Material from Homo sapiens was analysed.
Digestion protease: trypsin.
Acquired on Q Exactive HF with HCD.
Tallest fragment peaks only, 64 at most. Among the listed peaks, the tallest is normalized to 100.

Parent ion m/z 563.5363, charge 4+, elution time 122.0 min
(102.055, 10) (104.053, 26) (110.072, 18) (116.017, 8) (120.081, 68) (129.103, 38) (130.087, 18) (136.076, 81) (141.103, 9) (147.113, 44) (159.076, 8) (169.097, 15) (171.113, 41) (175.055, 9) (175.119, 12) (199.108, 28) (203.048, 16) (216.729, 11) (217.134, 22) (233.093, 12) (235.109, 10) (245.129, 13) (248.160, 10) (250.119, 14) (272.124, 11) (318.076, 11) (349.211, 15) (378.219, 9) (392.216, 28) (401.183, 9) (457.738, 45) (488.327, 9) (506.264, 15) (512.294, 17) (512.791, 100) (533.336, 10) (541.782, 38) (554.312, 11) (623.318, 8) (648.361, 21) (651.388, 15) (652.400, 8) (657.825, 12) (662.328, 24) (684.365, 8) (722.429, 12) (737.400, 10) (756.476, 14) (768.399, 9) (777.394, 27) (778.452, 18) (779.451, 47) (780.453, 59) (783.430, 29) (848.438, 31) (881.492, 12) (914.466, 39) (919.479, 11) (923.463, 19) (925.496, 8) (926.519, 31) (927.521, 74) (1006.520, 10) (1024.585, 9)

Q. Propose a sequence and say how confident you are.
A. HRGYLGVMPAYSAAEDALTTK
Assignment confidence: 0.99

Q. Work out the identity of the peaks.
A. 102.055 (imm. E) | 104.053 (imm. M) | 110.072 (imm. H) | 129.103 (y(1)-H2O) | 130.087 (y(1)-NH3) | 136.076 (imm. Y) | 147.113 (y(1)) | 248.160 (y(2)) | 272.124 (int. AAE) | 349.211 (y(3)) | 392.216 (b(7)²⁺) | 457.738 (b(8)²⁺) | 506.264 (b(9)²⁺) | 533.336 (y(5)) | 541.782 (b(10)²⁺) | 623.318 (b(11)²⁺) | 648.361 (y(6)) | 657.825 (b(12)-H2O²⁺) | 684.365 (b(6)) | 777.394 (y(7)) | 783.430 (b(7)) | 848.438 (y(8)) | 914.466 (b(8)) | 919.479 (y(9)) | 1006.520 (y(10))

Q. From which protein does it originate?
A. Ketimine reductase mu-crystallin (CRYM, Q14894), residues 55 to 75.

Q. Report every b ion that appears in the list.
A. b6, b7, b8, b9, b10 and b11.